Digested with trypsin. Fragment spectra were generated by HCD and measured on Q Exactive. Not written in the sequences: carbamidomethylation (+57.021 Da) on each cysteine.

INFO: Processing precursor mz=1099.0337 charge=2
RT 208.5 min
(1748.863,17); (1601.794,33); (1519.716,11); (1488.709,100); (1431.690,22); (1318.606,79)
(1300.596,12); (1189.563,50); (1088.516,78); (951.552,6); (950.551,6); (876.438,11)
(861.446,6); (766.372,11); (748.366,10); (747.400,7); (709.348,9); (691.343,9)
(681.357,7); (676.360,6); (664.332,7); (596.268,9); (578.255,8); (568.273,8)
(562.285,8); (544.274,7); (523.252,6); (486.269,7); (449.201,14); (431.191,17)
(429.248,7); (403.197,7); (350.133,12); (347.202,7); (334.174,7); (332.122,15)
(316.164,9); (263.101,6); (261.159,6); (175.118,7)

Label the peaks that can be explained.
175.118 is y1, 347.202 is y3, 676.360 is y6, 747.400 is y7, 876.438 is y8, 1088.516 is y10, 1189.563 is y11, 1318.606 is y12, 1431.690 is y13, 1488.709 is y14, 1601.794 is y15, 1748.863 is y16, 263.101 is b2, 350.133 is b3, 449.201 is b4, 596.268 is b5, 709.348 is b6, 766.372 is b7, 1300.596 is y12-18, 332.122 is b3-18, 431.191 is b4-18, 578.255 is b5-18, 691.343 is b6-18, 748.366 is b7-18, 861.446 is b8-18, 568.273 is a5, 681.357 is a6, 261.159 is internal FL, 316.164 is internal SVF-18, 334.174 is internal SVF

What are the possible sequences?
FDSVFLGIETPDEASLETAR
Match confidence: 99%

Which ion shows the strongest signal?
The ion y14 gives the peak at m/z 1488.709; it corresponds to the last 14 residues (GIETPDEASLETAR), charge 1+.

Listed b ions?
b2, b3, b4, b5, b6 and b7.